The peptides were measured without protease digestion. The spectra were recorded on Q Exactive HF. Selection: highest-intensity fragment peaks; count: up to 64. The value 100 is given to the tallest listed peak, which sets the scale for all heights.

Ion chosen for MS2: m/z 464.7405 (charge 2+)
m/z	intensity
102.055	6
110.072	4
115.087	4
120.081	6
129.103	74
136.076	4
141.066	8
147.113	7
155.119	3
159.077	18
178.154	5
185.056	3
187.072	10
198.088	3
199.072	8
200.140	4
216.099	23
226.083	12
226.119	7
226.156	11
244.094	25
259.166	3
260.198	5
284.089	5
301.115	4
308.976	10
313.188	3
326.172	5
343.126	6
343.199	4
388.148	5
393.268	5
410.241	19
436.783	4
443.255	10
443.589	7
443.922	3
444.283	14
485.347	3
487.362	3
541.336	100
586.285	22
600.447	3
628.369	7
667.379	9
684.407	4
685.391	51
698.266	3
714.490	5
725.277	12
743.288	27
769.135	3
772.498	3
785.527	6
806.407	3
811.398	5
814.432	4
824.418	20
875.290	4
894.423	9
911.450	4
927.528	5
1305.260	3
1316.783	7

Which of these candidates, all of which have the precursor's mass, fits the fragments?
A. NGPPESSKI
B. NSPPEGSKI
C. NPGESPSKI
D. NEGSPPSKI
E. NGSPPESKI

NEGSPPSKI, candidate D. Matched b and y fragment ions: 2 for A, 2 for B, 3 for C, 10 for D and 2 for E.

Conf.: confident, 99%
Fragment assignments: {"y5": 541.336, "y7": 685.391, "b2": 244.094, "a2": 216.099, "internal PPSK": 410.241, "y4": 444.283, "b2-18": 226.083, "y7-18": 667.379, "y6": 628.369, "imm. E": 102.055, "y2": 260.198, "b4": 388.148, "b3-17": 284.089, "b3": 301.115, "y7^2": 343.199, "y8": 814.432, "internal PSK": 313.188}